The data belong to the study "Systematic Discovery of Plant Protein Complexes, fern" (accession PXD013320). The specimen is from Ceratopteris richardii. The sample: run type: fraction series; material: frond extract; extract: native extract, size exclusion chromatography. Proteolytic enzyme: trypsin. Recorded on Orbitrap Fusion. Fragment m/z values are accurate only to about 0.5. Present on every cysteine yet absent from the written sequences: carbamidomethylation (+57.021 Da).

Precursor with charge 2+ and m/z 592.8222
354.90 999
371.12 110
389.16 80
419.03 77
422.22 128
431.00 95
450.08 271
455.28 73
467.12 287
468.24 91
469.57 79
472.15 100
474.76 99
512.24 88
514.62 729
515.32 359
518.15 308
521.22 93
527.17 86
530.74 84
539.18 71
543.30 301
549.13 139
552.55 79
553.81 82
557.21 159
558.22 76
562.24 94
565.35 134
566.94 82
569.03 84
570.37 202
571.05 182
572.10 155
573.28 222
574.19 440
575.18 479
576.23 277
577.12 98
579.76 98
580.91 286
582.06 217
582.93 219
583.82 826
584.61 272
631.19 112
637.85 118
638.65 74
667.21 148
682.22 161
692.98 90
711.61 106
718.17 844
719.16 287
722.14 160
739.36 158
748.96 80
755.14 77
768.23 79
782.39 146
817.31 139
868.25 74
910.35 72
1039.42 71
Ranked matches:
1. VGPNVSISANAR | almost certain
Theoretical neutral mass: 1183.6309 Da; Protein: Mannose-1-phosphate guanyltransferase C-terminal domain-containing protein (KP509_13G025000, A0A8T2TG78); Protein positions: 107-118; Organism: Ceratopteris richardii; Observed mass: 1183.630 Da
Fragment ions: y7 at 718.17, prec-18(2+) at 583.82, y10(2+) at 514.62, y5 at 518.15, y11(2+) at 543.30, b5 at 467.12, y7 iso1 at 719.16, b5-17 at 450.08, b7 at 667.21, y8 at 817.31, y6 at 631.19, y4 at 431.00, b5 iso1 at 468.24